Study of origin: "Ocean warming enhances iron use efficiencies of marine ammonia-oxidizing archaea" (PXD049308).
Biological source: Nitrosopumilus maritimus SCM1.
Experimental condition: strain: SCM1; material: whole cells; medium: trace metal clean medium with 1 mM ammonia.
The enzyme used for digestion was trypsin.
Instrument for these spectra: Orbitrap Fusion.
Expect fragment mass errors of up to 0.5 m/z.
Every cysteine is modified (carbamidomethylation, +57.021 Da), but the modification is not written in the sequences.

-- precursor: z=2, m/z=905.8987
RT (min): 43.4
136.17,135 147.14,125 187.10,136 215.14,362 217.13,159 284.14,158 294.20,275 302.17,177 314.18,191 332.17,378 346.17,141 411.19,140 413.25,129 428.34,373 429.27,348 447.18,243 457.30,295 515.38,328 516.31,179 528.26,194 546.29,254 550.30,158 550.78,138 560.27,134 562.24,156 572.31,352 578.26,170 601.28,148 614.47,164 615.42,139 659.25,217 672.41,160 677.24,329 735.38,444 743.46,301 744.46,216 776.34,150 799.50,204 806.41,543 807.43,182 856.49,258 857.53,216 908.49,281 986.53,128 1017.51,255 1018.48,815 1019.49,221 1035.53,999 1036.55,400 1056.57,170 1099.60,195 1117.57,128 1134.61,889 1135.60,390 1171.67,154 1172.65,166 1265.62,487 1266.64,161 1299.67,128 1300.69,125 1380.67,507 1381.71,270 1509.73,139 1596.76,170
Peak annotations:
147.14,y1
294.20,y2
457.30,y3
572.31,y4
735.38,y5
806.41,y6
1035.53,y8
1134.61,y9
1265.62,y10
1380.67,y11
1509.73,y12
1596.76,y13
856.49,y14(2+)
215.14,b2
302.17,b3
546.29,b5
677.24,b6
776.34,b7
1017.51,y8-H2O
1018.48,y8-NH3
1117.57,y9-NH3
284.14,b3-H2O
413.25,b4-H2O
528.26,b5-H2O
659.25,b6-H2O
187.10,a2
136.17,immonium Y
807.43,y6 M+1
1019.49,y8-NH3 M+1
1036.55,y8 M+1
1135.60,y9 M+1
1266.64,y10 M+1
1381.71,y11 M+1
Leading candidate: VDSEDMVQTAYDYFK
Chance of being right: 99%
Chemical formula: C80H115N17O29S
Theoretical neutral mass: 1809.7767 Da
Error: +3.4 ppm
Share of listed intensity explained: 63%
Backbone bonds with an ion: 13 of 14
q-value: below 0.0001
From protein: N5-carboxyaminoimidazole ribonucleotide synthase (purK, A9A5N1)
Position in protein: 158-172
Species: Nitrosopumilus maritimus